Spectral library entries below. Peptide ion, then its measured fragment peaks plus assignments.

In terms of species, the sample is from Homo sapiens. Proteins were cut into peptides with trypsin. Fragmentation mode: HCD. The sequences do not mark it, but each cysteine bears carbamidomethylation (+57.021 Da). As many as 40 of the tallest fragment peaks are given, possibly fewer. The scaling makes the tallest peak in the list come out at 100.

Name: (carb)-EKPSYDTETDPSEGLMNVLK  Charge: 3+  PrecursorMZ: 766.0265
185.0924	17	internal PS
217.0823	11	internal DT
240.1344	23	?
244.1660	18	?
260.1971	19	y2
296.1243	13	internal TDP-H2O
314.1355	11	internal TDP
330.0903	11	?
459.1341	19	?
463.1829	20	internal PSYD
473.3107	19	y4
544.2933	78	y10^2
604.3503	27	y5
712.4123	38	?
717.4335	12	y6
723.8878	20	?
763.3268	19	b6
774.4552	74	y7
821.3706	17	?
828.3976	13	?
829.4824	50	?
845.4383	10	?
846.3459	11	?
854.3904	17	?
864.3686	13	b7
872.4020	14	?
903.4987	37	y8
904.5207	11	?
909.3480	33	?
973.5029	15	y9-NH3
990.5316	52	y9
993.4161	16	b8
1000.5120	12	?
1037.4403	23	?
1069.5725	13	y10-H2O
1087.5818	100	y10
1130.6556	12	?
1192.4742	13	b10-NH3
1202.6053	15	y11
1209.4912	59	b10
How sure: 0.99

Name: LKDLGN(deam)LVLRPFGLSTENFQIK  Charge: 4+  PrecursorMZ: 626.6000
120.0809	16	imm. F
129.1022	77	y1-H2O
147.1126	17	y1
157.1330	21	?
201.1224	19	internal LS
260.1946	14	y2
284.0070	22	?
295.0124	23	?
305.9892	26	?
313.0221	19	?
337.0167	16	?
357.2123	13	b3
364.2209	13	?
464.9563	16	?
465.7360	15	?
496.9893	21	?
507.9719	22	?
535.3209	24	y4
589.5693	12	?
595.6057	14	?
642.3423	43	b6
649.3695	56	y5
650.3630	14	?
692.7367	18	?
707.2413	16	?
712.9182	100	b13^2
755.4432	14	b7
755.9663	17	?
769.4456	20	b14^2
769.9538	47	?
778.4097	63	y6
804.4700	24	b15-NH3^2
825.9559	18	?
854.9925	15	b16-NH3^2
875.4807	22	?
879.4573	26	y7
966.4833	18	y8
1070.3964	23	?
1333.0609	17	?
2241.9653	20	?
How sure: 0.99

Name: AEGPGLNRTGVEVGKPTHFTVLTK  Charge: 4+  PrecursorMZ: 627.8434
102.0547	23	imm. E
127.0866	19	internal GP-CO
129.1023	31	y1-H2O
147.1127	13	y1
155.0813	19	internal GP
173.0921	89	a2
186.1239	19	internal GK
201.0870	59	b2
248.1609	28	y2
258.1088	15	b3
522.2960	20	y9^2
563.5688	31	y21^4
563.8207	38	y21^4 iso1
573.8281	7	?
577.8197	15	?
578.0741	14	?
578.3250	18	?
612.5887	7	?
612.8350	12	?
613.0804	8	?
614.8602	9	y11^2
633.8534	7	?
662.0400	16	y18^3
664.3906	15	y12^2
699.7375	9	y19^3
700.3956	8	?
708.4310	10	y6
718.7402	38	y20^3
728.9139	9	y13^2
751.0894	25	y21^3
764.0919	9	?
770.0973	100	y22^3
807.4486	9	?
813.1198	13	y23^3
975.0290	13	?
981.5101	10	?
1031.0555	12	?
1043.5889	36	y9
1080.5824	8	?
1081.5959	9	?
How sure: 0.99